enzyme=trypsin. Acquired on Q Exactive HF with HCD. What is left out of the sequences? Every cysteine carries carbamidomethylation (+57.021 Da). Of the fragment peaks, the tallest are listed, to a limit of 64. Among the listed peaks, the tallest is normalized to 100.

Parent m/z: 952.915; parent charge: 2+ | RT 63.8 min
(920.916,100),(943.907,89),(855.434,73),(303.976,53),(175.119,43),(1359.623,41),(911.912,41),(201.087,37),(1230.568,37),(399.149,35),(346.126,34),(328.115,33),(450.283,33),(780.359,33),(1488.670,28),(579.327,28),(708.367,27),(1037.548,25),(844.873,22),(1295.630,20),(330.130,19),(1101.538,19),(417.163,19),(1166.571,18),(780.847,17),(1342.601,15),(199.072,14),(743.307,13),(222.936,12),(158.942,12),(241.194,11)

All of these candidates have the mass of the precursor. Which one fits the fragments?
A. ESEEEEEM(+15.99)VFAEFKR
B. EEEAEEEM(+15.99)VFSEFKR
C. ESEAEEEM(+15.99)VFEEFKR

C
b and y ions matched in the spectrum: 6 for A, 3 for B and 13 for C.

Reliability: 0.99
Peaks accounted for: 175.12 y1; 199.07 b2-H2O; 201.09 int. EA; 328.12 b3-H2O; 330.13 int. EAE; 346.13 b3; 399.15 b4-H2O; 417.16 b4; 450.28 y3; 579.33 y4; 708.37 y5; 780.36 y12++; 844.87 y13++; 855.43 y6; 920.92 p-CH4SO++; 943.91 p-H2O++; 1101.54 y8; 1230.57 y9; 1295.63 y10-CH4SO; 1342.60 y10-NH3; 1359.62 y10; 1488.67 y11